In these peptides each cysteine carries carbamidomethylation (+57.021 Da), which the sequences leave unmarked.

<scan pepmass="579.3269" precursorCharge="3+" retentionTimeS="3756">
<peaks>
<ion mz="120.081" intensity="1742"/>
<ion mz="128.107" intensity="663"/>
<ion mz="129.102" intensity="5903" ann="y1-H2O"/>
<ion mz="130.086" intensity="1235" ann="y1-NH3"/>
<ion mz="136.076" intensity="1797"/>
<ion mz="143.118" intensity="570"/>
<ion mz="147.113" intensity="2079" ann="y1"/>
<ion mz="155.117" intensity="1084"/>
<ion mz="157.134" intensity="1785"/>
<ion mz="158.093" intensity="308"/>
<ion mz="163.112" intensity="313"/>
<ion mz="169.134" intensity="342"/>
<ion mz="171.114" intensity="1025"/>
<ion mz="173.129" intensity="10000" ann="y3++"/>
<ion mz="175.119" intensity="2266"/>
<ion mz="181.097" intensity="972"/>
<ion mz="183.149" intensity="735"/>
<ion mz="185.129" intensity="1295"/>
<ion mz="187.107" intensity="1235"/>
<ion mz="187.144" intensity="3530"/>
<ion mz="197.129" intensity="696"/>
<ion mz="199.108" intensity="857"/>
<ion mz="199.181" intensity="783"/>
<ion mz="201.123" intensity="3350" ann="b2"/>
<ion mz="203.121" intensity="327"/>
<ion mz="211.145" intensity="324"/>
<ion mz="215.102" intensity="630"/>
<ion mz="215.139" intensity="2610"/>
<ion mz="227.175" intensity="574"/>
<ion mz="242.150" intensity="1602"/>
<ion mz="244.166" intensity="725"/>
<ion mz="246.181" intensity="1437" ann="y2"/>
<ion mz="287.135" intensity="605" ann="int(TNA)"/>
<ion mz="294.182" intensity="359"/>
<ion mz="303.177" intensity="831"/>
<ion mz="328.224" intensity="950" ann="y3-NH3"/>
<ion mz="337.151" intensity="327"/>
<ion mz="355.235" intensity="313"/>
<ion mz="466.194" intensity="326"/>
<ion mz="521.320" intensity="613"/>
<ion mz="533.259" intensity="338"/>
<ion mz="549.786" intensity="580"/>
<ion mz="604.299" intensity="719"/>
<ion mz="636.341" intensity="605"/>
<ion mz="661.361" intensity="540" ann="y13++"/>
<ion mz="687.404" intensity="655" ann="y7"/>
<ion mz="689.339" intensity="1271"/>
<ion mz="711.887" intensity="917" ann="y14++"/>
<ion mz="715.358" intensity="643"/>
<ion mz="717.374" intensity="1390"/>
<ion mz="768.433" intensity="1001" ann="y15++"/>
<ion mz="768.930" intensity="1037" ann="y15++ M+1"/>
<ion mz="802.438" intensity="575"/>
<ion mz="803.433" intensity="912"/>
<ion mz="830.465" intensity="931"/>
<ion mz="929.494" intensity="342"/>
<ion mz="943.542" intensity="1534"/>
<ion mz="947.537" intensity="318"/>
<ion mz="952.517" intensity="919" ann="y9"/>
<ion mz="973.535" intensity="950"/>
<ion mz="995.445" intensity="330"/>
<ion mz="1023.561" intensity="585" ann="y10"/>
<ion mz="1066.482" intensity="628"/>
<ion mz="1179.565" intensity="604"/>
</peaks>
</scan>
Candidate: SILTNALAHQGADVVVK, firm, 99%
Modifications: none
Molecular formula: C76H130N22O24
Calculated mass: 1734.9628 Da
Precursor mass error: -2.3 ppm
Share of listed intensity explained: 41%
Bonds covered: 9 of 16
Measured neutral mass: 1734.959 Da
Residues whose order the peaks leave open: S1-I2, N5-L7, H9-Q10, G11-V14
Likely also present: TLLLLASDSPK (2+), giving b2 215.14, y2 244.17, y5 533.26, y7 717.37, y8 830.47, y9 943.54

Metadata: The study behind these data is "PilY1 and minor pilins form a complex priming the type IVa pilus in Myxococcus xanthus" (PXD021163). The sample was prepared from Myxococcus xanthus DK 1622. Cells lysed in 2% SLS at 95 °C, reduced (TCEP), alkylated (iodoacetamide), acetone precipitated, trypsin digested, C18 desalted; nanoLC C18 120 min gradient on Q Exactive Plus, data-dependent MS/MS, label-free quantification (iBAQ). Sample conditions: strain: DK1622 derivative. Enzymatic digestion was performed using trypsin.